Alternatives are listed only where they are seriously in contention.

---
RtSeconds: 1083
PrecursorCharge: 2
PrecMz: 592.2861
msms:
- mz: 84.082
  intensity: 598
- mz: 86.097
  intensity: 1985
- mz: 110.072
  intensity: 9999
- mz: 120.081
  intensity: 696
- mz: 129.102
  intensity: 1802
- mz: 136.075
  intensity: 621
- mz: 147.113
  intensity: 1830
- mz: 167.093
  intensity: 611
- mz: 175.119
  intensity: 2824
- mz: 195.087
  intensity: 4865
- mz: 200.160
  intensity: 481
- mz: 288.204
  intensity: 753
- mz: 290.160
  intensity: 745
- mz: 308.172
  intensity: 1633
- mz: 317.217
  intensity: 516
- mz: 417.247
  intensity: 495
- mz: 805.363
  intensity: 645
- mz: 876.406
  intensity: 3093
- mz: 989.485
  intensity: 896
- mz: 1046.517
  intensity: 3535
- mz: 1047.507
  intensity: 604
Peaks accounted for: 86.097 imm(L/I); 110.072 imm(H); 167.093 a2; 175.119 y1; 195.087 b2; 288.204 y2; 290.160 b3-H2O; 308.172 b3; 417.247 y3; 805.363 y7; 876.406 y8; 989.485 y9; 1046.517 y10
Peptide call: HGIAASDDELR [very strong, 99%]
Molecular formula: C48H78N16O19
Intensity explained: 82%
Backbone bonds with an ion: 7 of 10
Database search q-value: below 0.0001
Protein match: Periplasmic chaperone PpiD (MXAN_2644, Q1D910)
Organism: Myxococcus xanthus
Residues whose order the peaks leave open: A5-D8

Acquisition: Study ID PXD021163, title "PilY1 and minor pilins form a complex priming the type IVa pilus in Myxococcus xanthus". Sampled organism(s): Myxococcus xanthus DK 1622. Cleaved with trypsin. Mass spectrometer used: Q Exactive.